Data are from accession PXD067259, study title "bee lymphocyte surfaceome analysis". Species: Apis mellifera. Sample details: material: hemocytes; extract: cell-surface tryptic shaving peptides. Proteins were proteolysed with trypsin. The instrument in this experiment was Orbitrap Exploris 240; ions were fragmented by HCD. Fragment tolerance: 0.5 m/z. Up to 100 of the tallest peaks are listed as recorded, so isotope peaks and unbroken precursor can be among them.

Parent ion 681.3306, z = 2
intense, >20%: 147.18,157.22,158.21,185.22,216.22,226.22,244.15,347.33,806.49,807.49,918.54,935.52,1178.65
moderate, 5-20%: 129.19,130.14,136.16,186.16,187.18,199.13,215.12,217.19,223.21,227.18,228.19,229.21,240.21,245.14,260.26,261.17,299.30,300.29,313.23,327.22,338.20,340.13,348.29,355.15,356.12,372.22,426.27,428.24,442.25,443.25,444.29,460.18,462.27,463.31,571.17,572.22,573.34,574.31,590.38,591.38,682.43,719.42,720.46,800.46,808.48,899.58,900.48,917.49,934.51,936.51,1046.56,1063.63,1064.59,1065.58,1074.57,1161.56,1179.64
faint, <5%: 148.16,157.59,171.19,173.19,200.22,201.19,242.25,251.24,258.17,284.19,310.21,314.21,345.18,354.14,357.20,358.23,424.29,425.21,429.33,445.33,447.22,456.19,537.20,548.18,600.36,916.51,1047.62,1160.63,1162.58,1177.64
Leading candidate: ALNEQSEQDSIK 99%
Mods: none | Chemical formula: C55H92N16O24 | Calculated mass: 1360.6470 Da | Backbone bonds with an ion: 10 of 11 | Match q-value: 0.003 | Source protein: MICOS complex subunit MIC60 (408548, A0A7M7LQI1) | Position in protein: 503-514 | Neutral mass: 1360.647 Da
Assignments:
* 129.19 = y1-H2O
* 130.14 = y1-NH3
* 147.18 = y1
* 157.22 = a2
* 185.22 = b2
* 242.25 = y2-H2O
* 260.26 = y2
* 299.30 = b3
* 347.33 = y3
* 428.24 = b4
* 462.27 = y4
* 573.34 = y5-NH3
* 590.38 = y5
* 719.42 = y6
* 806.49 = y7
* 900.48 = b8
* 916.51 = y8-H2O
* 917.49 = y8-NH3
* 934.51 = y8
* 1046.56 = y9-NH3
* 1047.62 = y9-NH3 iso1
* 1063.63 = y9
* 1074.57 = a10
* 1160.63 = y10-NH3
* 1177.64 = y10